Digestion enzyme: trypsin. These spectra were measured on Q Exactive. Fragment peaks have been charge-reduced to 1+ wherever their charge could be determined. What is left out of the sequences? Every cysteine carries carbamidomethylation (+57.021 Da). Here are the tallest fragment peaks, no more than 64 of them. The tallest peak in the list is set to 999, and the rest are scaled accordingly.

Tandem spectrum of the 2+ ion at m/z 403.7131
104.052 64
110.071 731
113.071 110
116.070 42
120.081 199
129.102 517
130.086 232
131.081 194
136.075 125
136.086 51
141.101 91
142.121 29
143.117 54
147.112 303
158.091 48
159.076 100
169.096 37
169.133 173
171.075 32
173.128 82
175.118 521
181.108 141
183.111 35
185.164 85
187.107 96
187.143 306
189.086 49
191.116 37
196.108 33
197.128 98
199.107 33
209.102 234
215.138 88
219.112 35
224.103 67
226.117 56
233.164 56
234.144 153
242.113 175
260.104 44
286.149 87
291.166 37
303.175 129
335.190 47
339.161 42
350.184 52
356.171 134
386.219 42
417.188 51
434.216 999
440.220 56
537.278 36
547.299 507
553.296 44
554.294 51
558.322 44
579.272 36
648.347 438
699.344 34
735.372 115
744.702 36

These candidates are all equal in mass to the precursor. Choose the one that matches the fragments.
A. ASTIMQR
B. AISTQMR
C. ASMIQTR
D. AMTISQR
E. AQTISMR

Candidate A. Matched fragment ions of the b and y series: 7 for A, 3 for B, 4 for C, 3 for D and 2 for E.

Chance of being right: 99%
Matched peaks:
m/z 104.052: imm. M
m/z 131.081: a2
m/z 158.091: y1-NH3
m/z 159.076: b2
m/z 171.075: internal-ST-H2O
m/z 175.118: y1
m/z 187.143: internal-TI-CO
m/z 189.086: internal-ST
m/z 197.128: internal-TI-H2O
m/z 215.138: internal-TI
m/z 242.113: b3-H2O
m/z 260.104: internal-MQ
m/z 286.149: y2-NH3
m/z 303.175: y2
m/z 417.188: y3-NH3
m/z 434.216: y3
m/z 547.299: y4
m/z 648.347: y5
m/z 735.372: y6